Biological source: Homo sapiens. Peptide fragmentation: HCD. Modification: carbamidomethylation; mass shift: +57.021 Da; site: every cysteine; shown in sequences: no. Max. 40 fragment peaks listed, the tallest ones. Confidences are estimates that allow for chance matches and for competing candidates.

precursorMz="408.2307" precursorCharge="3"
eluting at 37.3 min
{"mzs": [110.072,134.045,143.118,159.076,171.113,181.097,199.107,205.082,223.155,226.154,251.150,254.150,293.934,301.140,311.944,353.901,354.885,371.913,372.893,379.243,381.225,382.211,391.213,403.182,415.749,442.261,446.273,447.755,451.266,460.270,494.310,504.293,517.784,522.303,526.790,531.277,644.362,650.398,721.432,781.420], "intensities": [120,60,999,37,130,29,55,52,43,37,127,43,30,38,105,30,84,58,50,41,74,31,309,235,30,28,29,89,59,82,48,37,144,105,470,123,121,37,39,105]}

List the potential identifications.
GIGTLHLKPTAN(+0.98)
How sure: 99%
Alternatives: none in contention

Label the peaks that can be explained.
134.045 [y1]; 205.082 [y2]; 403.182 [y4]; 531.277 [y5]; 644.362 [y6]; 781.420 [y7]; 391.213 [y7^2+]; 447.755 [y8^2+]; 526.790 [y10^2+]; 171.113 [b2]; 442.261 [b5]; 382.211 [y7-18^2+]; 517.784 [y10-18^2+]; 143.118 [a2]; 159.076 [internal GT]; 181.097 [internal PT-18]; 199.107 [internal PT]; 223.155 [internal LH-28]; 226.154 [internal KP]; 251.150 [internal LH]; 379.243 [internal HLK]; 110.072 [imm. H]

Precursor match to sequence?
-1.2 ppm, based on a calculated m/z of 408.2312.